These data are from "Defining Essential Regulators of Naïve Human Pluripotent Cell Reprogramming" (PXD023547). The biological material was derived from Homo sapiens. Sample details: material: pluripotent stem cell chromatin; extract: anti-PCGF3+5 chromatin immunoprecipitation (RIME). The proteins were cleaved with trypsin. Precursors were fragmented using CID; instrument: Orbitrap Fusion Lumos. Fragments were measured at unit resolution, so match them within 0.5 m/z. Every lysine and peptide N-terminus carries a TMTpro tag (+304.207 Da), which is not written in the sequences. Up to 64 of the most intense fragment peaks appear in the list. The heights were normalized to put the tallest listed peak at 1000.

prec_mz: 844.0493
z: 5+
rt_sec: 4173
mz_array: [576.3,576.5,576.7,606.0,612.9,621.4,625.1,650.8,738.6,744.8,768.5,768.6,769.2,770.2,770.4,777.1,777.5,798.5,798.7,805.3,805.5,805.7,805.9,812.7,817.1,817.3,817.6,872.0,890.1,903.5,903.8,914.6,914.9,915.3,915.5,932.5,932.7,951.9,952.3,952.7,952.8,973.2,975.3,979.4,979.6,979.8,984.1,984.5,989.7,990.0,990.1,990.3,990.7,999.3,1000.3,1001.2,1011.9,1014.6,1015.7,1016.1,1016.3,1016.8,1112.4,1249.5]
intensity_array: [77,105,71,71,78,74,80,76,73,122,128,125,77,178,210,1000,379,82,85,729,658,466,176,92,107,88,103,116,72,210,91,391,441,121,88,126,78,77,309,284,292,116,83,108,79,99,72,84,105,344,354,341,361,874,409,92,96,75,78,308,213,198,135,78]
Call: unidentified
Measured neutral mass: 4215.210 Da